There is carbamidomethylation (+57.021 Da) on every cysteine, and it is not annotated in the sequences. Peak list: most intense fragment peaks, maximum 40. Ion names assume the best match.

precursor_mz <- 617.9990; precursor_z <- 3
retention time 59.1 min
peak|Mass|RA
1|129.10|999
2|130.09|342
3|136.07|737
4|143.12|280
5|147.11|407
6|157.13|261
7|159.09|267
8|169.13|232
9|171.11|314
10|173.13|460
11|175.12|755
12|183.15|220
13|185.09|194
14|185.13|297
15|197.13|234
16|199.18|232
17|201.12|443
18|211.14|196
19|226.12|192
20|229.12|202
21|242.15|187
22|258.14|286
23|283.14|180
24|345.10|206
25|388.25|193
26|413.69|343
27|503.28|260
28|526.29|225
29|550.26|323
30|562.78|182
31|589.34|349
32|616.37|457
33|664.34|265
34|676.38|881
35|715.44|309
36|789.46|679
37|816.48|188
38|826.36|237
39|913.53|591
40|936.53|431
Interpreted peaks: y(1) at 147.11, y(3) at 388.25, y(4) at 503.28, y(5) at 616.37, y(7) at 816.48, y(8) at 913.53, b(2) at 211.14, b(5) at 526.29, y(1)-18 at 129.10, y(1)-17 at 130.09, y(2)-17 at 258.14, a(2) at 183.15, internal PTVDH at 550.26
What it could be:
1. LPTVDHFEPSLLDLQK: 0.99
Mods: none; Formula: C85H134N20O26; Calculated mass: 1850.9778 Da; Share of listed intensity explained: 33%; Cleavages seen: 8 of 15; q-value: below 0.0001; Source protein: Dual specificity phosphatase catalytic domain-containing protein (PTTT1_LOCUS5184, A0A8J9SVY9); Protein positions: 28-43; Observed mass: 1850.975 Da; Order taken from the database: L1-P2, T3-D5, H6-E8, S10-L11, L14-Q15

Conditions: Biological source: Phaeodactylum tricornutum. Conditions of this sample: material: cells. The digest was prepared with trypsin. For these measurements the instrument was Q Exactive Plus.